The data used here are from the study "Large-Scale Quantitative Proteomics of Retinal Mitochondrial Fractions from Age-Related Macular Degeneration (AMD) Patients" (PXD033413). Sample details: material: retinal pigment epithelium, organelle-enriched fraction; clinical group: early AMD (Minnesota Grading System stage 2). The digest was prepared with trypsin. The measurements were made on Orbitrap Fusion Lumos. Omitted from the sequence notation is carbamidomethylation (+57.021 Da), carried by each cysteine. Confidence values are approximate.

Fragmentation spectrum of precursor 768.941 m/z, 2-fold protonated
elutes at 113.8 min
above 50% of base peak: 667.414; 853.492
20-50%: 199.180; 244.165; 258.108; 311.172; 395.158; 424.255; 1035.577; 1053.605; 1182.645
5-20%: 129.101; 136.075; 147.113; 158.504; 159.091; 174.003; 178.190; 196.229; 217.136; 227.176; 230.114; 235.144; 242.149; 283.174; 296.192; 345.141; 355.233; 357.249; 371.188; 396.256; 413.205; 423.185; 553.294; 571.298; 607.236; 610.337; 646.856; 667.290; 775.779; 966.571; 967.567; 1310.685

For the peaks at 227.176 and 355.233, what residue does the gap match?
The residue matching the gap of 128.057 is glutamine (Q), residue mass 128.059.

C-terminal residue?
Lysine [K].

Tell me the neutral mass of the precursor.
1535.867 Da, where the mass equals 2 times (m/z − 1.00728).

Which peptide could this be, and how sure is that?
LLQESIWPGGVLPK
Assignment confidence: very strong, 99%
Could also be: none

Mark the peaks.
147.113 = y1 | 244.165 = y2 | 357.249 = y3 | 667.414 = y7 | 853.492 = y8 | 966.571 = y9 | 1053.605 = y10 | 1182.645 = y11 | 227.176 = b2 | 355.233 = b3 | 571.298 = b5 | 129.101 = y1-H2O | 646.856 = y12-H2O^2+ | 553.294 = b5-H2O | 199.180 = a2 | 230.114 = int(QE-CO) | 242.149 = int(LQ) | 258.108 = int(QE) | 311.172 = int(PGGV) | 345.141 = int(QES) | 424.255 = int(PGGVL) | 159.091 = immonium W | 967.567 = y9 isotope